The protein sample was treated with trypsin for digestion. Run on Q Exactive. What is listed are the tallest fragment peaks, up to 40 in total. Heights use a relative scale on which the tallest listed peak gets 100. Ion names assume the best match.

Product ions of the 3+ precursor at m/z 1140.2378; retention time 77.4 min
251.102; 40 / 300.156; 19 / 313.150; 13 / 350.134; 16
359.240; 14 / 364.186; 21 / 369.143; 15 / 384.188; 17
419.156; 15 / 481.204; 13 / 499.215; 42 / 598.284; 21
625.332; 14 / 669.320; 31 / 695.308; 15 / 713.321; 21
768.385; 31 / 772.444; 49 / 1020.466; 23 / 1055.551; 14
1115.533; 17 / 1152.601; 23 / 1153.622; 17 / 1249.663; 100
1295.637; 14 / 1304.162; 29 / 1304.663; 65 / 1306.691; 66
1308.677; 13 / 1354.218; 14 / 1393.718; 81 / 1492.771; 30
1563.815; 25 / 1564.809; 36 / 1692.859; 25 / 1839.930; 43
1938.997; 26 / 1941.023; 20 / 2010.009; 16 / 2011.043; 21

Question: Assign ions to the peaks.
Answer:
1249.663  y11
1393.718  y13
1306.691  y12
1304.663  y25²⁺+i
772.444  y6
1839.930  y17
499.215  internal PSQAD
251.102  b2
1564.809  y15+i
1492.771  y14
1304.162  y25²⁺
1938.997  y18
1692.859  y16
1563.815  y15
1152.601  y10
598.284  internal PSQADV
364.186  b3
713.321  b6
300.156  internal IEG
384.188  internal PSQA
2010.009  y19
350.134  internal EGY
695.308  b6-H2O
1295.637  y25-NH3²⁺
359.240  y3
625.332  y11²⁺
1055.551  y9
313.150  internal PSQ

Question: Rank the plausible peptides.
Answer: SYIEGYVPSQADVAVFEAVSGPPPADLYHALR
Confidence in the match: firm
Runners-up: none